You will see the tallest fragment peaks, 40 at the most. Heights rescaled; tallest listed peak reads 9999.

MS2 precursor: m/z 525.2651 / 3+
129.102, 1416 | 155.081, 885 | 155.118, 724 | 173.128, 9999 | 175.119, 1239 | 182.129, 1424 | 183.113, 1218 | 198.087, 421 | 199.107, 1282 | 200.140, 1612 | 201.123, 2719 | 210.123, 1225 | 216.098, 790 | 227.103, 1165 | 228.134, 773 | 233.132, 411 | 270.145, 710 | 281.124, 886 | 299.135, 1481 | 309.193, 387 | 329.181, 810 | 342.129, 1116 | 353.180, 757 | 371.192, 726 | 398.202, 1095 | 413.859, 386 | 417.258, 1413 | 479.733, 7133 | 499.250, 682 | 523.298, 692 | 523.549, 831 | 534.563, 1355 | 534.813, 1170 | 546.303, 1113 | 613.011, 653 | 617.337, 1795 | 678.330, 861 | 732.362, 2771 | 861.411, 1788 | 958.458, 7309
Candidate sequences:
* TVQSTVPEDAEK[GG]R 99%
Mods: a diglycine remnant of ubiquitin on K12
Chemical formula: C64H108N20O26
Calculated monoisotopic mass: 1572.7744 Da
Explained intensity: 75%
Neutral mass: 1572.773 Da
Peak annotations:
m/z 173.128: a2
m/z 175.119: y1
m/z 183.113: b2-H2O
m/z 198.087: internal QS-H2O
m/z 199.107: internal PE-CO
m/z 200.140: internal VQ-CO
m/z 201.123: b2
m/z 216.098: internal QS
m/z 227.103: internal PE
m/z 228.134: internal VQ
m/z 329.181: b3
m/z 342.129: internal PED
m/z 398.202: b4-H2O
m/z 417.258: y2
m/z 479.733: y7^2
m/z 499.250: b5-H2O
m/z 546.303: y3
m/z 617.337: y4
m/z 678.330: y11-H2O^2
m/z 732.362: y5
m/z 861.411: y6
m/z 958.458: y7

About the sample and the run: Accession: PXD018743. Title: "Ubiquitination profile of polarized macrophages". Sample organism: Mus musculus. Conditions of this sample: material: macrophages; treatment: vehicle (PBS); extract: K-ε-GG ubiquitin remnant peptide enrichment. The peptides result from digestion with trypsin. MS/MS on Q Exactive, fragmentation by HCD.